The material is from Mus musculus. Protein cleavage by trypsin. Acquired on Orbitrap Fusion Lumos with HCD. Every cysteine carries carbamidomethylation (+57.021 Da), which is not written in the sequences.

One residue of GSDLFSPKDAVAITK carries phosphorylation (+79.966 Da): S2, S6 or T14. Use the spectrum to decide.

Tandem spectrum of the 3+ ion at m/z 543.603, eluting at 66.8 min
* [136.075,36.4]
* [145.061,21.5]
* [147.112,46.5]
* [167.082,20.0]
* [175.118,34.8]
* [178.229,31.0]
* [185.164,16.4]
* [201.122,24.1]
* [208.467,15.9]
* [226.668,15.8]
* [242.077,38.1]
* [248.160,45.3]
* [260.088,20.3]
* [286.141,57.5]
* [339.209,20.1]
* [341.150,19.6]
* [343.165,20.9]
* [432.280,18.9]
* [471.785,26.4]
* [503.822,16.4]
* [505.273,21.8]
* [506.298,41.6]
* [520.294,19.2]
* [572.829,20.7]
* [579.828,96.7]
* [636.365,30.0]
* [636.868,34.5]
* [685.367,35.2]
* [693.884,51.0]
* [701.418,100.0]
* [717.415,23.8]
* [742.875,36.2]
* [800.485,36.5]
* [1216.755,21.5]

The ions b2 at 145.061, y12++ at 685.367 and y13++ at 742.875 fit S6 and not S2. The assignment to S6 agrees with y2 at 248.160, y9++ at 471.785 and y7 at 717.415, while the assignment to T14 does not. The modification is located at S6, i.e. GSDLFS[Phospho]PKDAVAITK.

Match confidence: 99%
Peak identities: y1 = 147.112, y2 = 248.160, y4 = 432.280, y7 = 717.415, y9++ = 471.785, y12++ = 685.367, y13++ = 742.875, b2 = 145.061, b3 = 260.088, y10-H3PO4++ = 506.298, y11-H3PO4++ = 579.828, y12-H3PO4++ = 636.365, y13-H3PO4++ = 693.884, b3-H2O = 242.077, internal DAV = 286.141, y12-H3PO4++ isotope = 636.868